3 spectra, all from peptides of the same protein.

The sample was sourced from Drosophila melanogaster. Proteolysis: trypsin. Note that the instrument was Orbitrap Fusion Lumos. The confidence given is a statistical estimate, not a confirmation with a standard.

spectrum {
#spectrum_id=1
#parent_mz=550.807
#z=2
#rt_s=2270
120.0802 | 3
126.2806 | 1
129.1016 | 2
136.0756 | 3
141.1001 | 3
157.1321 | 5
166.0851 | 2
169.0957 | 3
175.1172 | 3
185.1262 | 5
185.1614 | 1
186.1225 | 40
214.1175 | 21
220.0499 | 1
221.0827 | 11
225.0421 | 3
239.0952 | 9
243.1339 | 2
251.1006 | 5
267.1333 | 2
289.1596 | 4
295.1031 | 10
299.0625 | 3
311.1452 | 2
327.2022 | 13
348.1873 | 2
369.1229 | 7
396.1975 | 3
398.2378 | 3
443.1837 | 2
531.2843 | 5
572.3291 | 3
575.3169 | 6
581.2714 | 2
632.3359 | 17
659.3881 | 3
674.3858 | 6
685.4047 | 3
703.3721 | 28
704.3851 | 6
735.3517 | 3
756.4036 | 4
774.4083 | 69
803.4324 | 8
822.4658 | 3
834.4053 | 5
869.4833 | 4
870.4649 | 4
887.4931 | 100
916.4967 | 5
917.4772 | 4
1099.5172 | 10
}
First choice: NVLAATLENR, probability 0.99
Annotated peaks: 887.49 -> y8, 774.41 -> y7, 186.12 -> a2, 703.37 -> y6, 214.12 -> b2, 632.34 -> y5, 327.20 -> b3, 157.13 -> LA-CO internal, 531.28 -> y4, 185.13 -> LA internal, 289.16 -> y2, 756.40 -> y7-H2O, 869.48 -> y8-H2O, 870.46 -> y8-NH3, 398.24 -> b4, 175.12 -> y1, 243.13 -> LE internal

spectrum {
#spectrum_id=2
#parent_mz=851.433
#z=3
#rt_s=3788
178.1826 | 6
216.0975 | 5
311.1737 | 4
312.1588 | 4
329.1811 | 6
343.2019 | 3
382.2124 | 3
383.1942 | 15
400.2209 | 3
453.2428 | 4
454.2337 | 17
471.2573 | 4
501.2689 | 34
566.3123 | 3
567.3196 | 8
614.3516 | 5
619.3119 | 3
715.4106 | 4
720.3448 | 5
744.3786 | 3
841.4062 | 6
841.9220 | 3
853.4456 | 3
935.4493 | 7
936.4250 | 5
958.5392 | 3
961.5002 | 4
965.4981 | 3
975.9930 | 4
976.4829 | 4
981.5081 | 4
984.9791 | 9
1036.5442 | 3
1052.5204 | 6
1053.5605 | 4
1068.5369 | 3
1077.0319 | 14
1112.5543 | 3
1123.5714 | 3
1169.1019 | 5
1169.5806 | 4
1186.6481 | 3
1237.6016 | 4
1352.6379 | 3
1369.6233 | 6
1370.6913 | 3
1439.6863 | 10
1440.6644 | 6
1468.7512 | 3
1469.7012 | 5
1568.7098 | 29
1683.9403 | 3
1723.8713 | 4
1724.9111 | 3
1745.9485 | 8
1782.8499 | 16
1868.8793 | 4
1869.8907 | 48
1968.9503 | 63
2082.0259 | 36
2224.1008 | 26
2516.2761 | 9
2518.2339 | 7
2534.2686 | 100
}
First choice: QSLAAIVSTIESDNAAEHTLPQEK, probability 0.99
Annotated peaks: 1968.95 -> y18, 1869.89 -> y17, 2082.03 -> y19, 501.27 -> y4, 1568.71 -> y14, 2224.10 -> y21, 454.23 -> b5-NH3, 1782.85 -> y16, 383.19 -> b4-NH3, 1077.03 -> y20²⁺, 1439.69 -> y13, 984.98 -> y18²⁺, 567.32 -> b6-NH3, 935.45 -> y17²⁺, 841.41 -> y15²⁺, 1052.52 -> y9, 329.18 -> b3, 216.10 -> b2, 720.34 -> y13²⁺, 1169.10 -> y22²⁺, 614.35 -> y5, 311.17 -> b3-H2O, 312.16 -> b3-NH3, 976.48 -> y18-NH3²⁺, 453.24 -> b5-H2O, 1237.60 -> y11, 981.51 -> y8, 471.26 -> b5, 975.99 -> y18-H2O²⁺, 715.41 -> y6, 1123.57 -> y10, 1352.64 -> y12, 400.22 -> b4, 1112.55 -> y21²⁺, 382.21 -> b4-H2O, 619.31 -> y11²⁺, 1068.54 -> y20-NH3²⁺

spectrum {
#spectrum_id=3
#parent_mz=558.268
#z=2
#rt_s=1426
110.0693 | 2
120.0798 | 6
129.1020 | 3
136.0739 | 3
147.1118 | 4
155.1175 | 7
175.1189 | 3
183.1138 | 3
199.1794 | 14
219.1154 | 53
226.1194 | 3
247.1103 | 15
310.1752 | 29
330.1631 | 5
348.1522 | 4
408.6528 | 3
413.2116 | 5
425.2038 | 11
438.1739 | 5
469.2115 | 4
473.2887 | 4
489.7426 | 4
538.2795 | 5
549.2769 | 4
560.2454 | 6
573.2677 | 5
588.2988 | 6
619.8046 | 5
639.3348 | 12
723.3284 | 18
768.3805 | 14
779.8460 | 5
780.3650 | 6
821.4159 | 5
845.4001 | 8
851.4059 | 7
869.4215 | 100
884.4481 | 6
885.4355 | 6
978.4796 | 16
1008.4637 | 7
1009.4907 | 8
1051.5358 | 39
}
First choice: M(+15.99)VTETIDYK, probability 0.99
Annotated peaks: 869.42 -> y7, 219.12 -> a2, 310.18 -> y2, 247.11 -> b2, 768.38 -> y6, 639.33 -> y5, 425.20 -> y3, 851.41 -> y7-H2O, 560.25 -> b5-H2O, 538.28 -> y4, 330.16 -> VTE internal, 348.15 -> b3, 147.11 -> y1, 129.10 -> y1-H2O, 136.07 -> Imm-Y, 183.11 -> b2-CH4SO

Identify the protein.
Dynactin subunit 1 (DCTN1-p150, P13496).

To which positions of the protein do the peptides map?
MVTETIDYK (576-584), QSLAAIVSTIESDNAAEHTLPQEK (873-896), NVLAATLENR (980-989).

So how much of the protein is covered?
43 of 1265 residues, which is 3%.